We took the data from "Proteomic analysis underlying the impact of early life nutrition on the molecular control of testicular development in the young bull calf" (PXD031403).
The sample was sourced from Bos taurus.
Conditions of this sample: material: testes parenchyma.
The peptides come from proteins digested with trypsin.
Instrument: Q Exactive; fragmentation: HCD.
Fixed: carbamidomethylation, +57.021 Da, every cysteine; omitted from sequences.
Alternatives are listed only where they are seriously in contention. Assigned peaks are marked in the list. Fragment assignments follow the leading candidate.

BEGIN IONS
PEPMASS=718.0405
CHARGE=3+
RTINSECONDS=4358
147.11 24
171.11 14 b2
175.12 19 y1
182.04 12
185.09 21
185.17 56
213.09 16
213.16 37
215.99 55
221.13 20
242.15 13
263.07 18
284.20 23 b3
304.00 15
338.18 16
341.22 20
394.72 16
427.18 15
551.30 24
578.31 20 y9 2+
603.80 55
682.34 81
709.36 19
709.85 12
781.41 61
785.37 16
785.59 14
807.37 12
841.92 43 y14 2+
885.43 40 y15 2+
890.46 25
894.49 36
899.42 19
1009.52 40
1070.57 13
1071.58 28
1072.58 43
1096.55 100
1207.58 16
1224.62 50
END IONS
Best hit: LGLVSPESVDTYSHLHELR
Certainty: 90%
Modifications: none; Elemental formula: C95H150N26O31; Theoretical neutral mass: 2151.0960 Da; Precursor error: +1.7 ppm; Matched intensity: 14%; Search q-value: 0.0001; Protein: Retinoic acid induced 14 (RAI14, F1N0H4); Position in protein: 553-571; Protein's organism: Bos taurus; Observed mass: 2151.100 Da; Order not fixed by the main ion series: L1-G2, P6-D10, T11-L18
Another precursor seems to contribute: VLQSDLVMNVYR/2 at m/z 718.88, with b2 213.16 | y2 338.18 | b3 341.22 | y4 551.30 | y5 682.34 | y6 781.41 | y7 894.49 | y8 1009.52 | y9 1096.55